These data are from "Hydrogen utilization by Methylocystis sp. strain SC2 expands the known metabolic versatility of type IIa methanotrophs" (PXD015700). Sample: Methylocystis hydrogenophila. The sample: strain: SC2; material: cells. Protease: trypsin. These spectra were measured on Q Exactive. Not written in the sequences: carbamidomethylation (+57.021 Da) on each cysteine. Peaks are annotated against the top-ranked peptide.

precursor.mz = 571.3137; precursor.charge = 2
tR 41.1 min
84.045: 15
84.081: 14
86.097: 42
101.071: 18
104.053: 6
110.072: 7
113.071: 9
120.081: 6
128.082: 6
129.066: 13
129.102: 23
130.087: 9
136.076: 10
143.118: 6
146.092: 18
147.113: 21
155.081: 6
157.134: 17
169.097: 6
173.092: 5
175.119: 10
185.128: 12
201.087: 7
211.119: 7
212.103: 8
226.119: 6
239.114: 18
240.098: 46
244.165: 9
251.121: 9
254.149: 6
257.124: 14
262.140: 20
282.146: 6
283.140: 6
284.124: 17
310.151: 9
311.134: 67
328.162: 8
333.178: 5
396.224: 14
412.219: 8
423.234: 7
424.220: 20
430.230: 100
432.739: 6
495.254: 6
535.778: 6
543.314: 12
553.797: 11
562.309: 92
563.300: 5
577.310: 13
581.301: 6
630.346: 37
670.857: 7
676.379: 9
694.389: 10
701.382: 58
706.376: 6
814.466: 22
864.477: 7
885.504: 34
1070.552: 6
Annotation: imm Q-NH3 at 84.045, imm K-NH3 at 84.081, imm L/I at 86.097, a1 at 101.071, y1-H2O at 129.102, y1-NH3 at 130.087, y1 at 147.113, int(AL-CO) at 157.134, int(PA) at 169.097, int(AL) at 185.128, b2-H2O at 239.114, b2-NH3 at 240.098, b2 at 257.124, y2 at 262.140, int(PAD) at 284.124, b3-H2O at 310.151, b3-NH3 at 311.134, b3 at 328.162, y3 at 333.178, y4-H2O at 412.219, b4-H2O at 423.234, b4-NH3 at 424.220, y4 at 430.230, b5-NH3 at 495.254, y5 at 543.314, precursor-H2O++ at 562.309, b6-H2O at 581.301, y6 at 630.346, b7-H2O at 694.389, y7 at 701.382, y8 at 814.466, y9 at 885.504
Matches:
1. QQALASLPADK - 99%
Modified residues: none
Share of listed intensity explained: 76%